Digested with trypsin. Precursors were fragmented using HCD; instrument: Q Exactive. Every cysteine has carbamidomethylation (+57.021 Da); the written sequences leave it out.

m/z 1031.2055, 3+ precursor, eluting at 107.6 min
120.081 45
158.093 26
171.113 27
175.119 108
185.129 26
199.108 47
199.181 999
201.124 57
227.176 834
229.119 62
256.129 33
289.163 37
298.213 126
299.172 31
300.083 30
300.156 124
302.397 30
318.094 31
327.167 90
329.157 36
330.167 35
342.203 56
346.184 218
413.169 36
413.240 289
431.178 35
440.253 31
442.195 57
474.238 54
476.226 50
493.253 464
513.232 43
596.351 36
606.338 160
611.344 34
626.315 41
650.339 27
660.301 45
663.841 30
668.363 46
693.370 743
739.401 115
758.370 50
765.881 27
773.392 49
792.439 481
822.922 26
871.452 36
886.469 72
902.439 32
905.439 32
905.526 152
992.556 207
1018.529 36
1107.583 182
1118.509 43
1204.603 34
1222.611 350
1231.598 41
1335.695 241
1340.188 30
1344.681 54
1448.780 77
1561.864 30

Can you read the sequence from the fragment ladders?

With a charge of 3+, the precursor at m/z 1031.2055 amounts to 3090.595 Da as a neutral molecule.

y-ion series, C-terminus onward, starting at 19.018 (water plus a proton):
y1 175.119: +156.101 = R
y2 289.163: +114.044 = N
y3 346.184: +57.021 = G
y4 493.253: +147.069 = F
y5 606.338: +113.085 = L/I
y6 693.370: +87.032 = S
y7 792.439: +99.069 = V
y8 905.526: +113.087 = L/I
y9 992.556: +87.030 = S
y10 1107.583: +115.027 = D
y11 1222.611: +115.028 = D
y12 1335.695: +113.084 = L/I
y13 1448.780: +113.085 = L/I
y14 1561.864: +113.084 = L/I
MH+ - last y ion: 1529.74 = residues left unassigned

From the N-terminus, the b series, with one proton (1.007) as its origin:
b2 227.176: +226.169 = tentatively L/I + L/I
b3 298.213: +71.037 = A
b4 413.240: +115.027 = D
b6 611.344: +198.104 = a gap that fits P + T (order open)
b7 668.363: +57.019 = G
b8 739.401: +71.038 = A
b9 886.469: +147.068 = F

Joining the ladders at b 886.469 and y 1561.864: 644.28 = residues left unassigned

That gives [226.169]AD[198.104]GAF[644.28]LLLDDSLVSLFGNR; these steps do not settle the rest. L stands for leucine or isoleucine, which have the same mass.

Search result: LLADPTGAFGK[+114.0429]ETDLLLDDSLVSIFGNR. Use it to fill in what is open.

LL accounts for the 226.169 gap (calc. 226.168).
PT accounts for the 198.104 gap (calc. 198.100).
GK[+114.0429]ETD accounts for the 644.28 gap (calc. 644.277).
Peptide mass: 3090.587 Da (calculated).

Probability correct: 99%
Peak labels: a_2 (199.181), b_2 (227.176), y_6 (693.370), y_7 (792.439), y_4 (493.253), y_11 (1222.611), b_4 (413.240), y_12 (1335.695), y_3 (346.184), y_9 (992.556), y_10 (1107.583), y_5 (606.338), y_8 (905.526), b_3 (298.213), int LAD (300.156), b_8 (739.401), y_1 (175.119), int PTGA (327.167), y_13 (1448.780), b_9 (886.469), int DL (229.119), int SL (201.124), int DLL (342.203), int PTGAF (474.238), y_4-NH3 (476.226), int PT (199.108), b_7 (668.363), immonium F (120.081), y_2 (289.163), y_3-NH3 (329.157), int LDDS (431.178), int TDL (330.167), b_6 (611.344), y_11-H2O (1204.603), int PTG (256.129), int DDS (318.094), y_24++ (1340.188), int DDS-H2O (300.083), y_14 (1561.864), int PT-CO (171.113), b_14++ (765.881), int LA (185.129), y_1-NH3 (158.093)